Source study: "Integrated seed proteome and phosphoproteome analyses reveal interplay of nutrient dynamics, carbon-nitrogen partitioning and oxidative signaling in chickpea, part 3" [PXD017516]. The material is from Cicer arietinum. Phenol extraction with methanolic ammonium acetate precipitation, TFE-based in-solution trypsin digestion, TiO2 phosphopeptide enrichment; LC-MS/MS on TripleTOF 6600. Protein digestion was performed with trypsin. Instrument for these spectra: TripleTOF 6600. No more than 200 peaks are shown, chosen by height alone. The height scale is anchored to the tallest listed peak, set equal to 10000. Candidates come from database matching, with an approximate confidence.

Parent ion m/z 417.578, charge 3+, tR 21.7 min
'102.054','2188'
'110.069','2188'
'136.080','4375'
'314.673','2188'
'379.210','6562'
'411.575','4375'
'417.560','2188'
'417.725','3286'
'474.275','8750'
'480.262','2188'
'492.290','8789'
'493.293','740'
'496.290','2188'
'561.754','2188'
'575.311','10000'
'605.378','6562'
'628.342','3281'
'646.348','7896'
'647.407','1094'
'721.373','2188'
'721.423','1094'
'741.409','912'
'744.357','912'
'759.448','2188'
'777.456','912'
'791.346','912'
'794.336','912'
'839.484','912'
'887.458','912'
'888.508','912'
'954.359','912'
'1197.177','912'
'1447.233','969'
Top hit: HQLIIATVNGGK
Confidence in the match: 90%
Could also be: none
Molecular formula: C55H95N17O16
Cleavages seen: 5 of 11
Protein: 23 kDa subunit of oxygen evolving system of photosystem II (LOC101514916, A0A3Q7K745)
Residues: 223-234
Organism: Cicer arietinum
Neutral mass: 1249.712 Da
Residues the ladder does not order: H1-L3, V8-K12
Explained peaks: 110.07: Imm-H, 314.67: y(7)-H2O++, 379.21: b(3), 411.58: precursor-H2O+++, 474.28: y(5), 492.29: b(4), 493.29: b(4) iso1, 575.31: y(6), 605.38: b(5), 628.34: y(7)-H2O, 646.35: y(7), 741.41: y(8)-H2O, 759.45: y(8), 777.46: b(7)